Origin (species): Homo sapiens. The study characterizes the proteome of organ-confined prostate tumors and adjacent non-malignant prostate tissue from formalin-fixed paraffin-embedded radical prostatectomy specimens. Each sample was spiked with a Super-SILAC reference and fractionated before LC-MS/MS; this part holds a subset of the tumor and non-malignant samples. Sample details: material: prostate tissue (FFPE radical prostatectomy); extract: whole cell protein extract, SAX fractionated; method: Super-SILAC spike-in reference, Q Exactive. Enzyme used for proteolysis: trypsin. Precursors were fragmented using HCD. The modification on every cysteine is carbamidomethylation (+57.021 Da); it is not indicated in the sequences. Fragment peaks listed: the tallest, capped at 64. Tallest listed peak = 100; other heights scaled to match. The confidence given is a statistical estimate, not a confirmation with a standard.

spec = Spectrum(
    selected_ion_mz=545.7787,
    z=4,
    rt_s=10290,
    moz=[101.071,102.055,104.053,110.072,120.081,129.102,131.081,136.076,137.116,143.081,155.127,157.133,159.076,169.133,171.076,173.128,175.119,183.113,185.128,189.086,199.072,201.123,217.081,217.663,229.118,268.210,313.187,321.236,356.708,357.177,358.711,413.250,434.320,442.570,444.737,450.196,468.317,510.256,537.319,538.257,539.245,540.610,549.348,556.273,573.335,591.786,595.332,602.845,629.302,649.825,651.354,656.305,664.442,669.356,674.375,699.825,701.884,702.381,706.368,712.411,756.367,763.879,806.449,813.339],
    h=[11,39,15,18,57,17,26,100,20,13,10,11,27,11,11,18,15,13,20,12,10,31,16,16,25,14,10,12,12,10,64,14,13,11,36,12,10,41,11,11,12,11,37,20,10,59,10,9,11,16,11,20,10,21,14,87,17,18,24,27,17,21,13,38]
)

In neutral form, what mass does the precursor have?
2179.086 Da, from (m/z − 1.00728) × 4.

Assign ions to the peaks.
136.08 is immonium Y, 699.83 is y12²⁺, 358.71 is y6²⁺, 591.79 is y10²⁺, 510.26 is y9²⁺, 102.06 is immonium E, 444.74 is y8²⁺, 669.36 is b6, 656.31 is y11²⁺, 556.27 is b5, 756.37 is y13²⁺, 175.12 is y1, 104.05 is immonium M, 539.25 is b5-NH3, 101.07 is a1, 538.26 is b5-H2O, 357.18 is internal-LQD, 313.19 is b3

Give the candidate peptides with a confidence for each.
1) QALQDLLSEYMGN(+0.98)AGRKER: 99%

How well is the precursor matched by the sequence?
Theoretical m/z = 545.7746, thus error = +7.6 ppm.

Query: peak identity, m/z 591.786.
Identity of m/z 591.786: y10²⁺ - the last 10 residues (YMGNAGRKER), charge 2+.

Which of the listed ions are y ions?
y1, y6, y8, y9, y10, y11, y12 and y13.